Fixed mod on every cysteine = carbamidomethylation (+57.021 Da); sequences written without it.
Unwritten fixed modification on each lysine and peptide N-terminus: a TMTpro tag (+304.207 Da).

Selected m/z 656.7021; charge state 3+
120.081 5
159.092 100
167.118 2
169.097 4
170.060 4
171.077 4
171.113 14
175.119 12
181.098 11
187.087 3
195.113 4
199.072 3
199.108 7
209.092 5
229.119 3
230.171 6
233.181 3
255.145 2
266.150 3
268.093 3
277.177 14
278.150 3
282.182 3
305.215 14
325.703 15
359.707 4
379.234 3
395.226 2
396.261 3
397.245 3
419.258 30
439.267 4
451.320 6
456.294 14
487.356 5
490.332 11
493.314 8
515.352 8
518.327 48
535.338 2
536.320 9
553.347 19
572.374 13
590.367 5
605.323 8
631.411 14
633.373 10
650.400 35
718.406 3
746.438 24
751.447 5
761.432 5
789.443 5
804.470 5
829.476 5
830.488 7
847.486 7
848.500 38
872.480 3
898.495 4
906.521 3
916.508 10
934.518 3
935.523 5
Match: NVLDTSWPTPPPALR, very strong
Calculated monoisotopic mass: 1967.0801 Da
Mass error: +2.2 ppm
Share of listed intensity explained: 79%
Backbone bonds with an ion: 12 of 14
From protein: Unconventional myosin-Ic (Myo1c, Q63355)
Measured neutral mass: 1967.084 Da
Marked peaks: immonium W = 159.092 | internal PP-CO = 167.118 | internal PA = 169.097 | internal PT-CO = 171.113 | y1 = 175.119 | internal PT-H2O = 181.098 | internal PP = 195.113 | internal PT = 199.108 | internal LD = 229.119 | internal PPA = 266.150 | y5^2 = 277.177 | internal PAL = 282.182 | cleaved tag = 305.215 | y6^2 = 325.703 | internal PPAL = 379.234 | b1 = 419.258 | y4-NH3 = 439.267 | y4 = 456.294 | a2 = 490.332 | b2 = 518.327 | y5-NH3 = 536.320 | y5 = 553.347 | b3 = 631.411 | y6-NH3 = 633.373 | y6 = 650.400 | b4 = 746.438 | y7 = 751.447 | b5-H2O = 829.476 | y8-H2O = 830.488 | b5 = 847.486 | y8 = 848.500 | a6 = 906.521 | b6-H2O = 916.508 | b6 = 934.518

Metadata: organism=Rattus norvegicus. Sample details: material: whole brain. The sample was digested using trypsin. Instrument and fragmentation method: Orbitrap Fusion, HCD.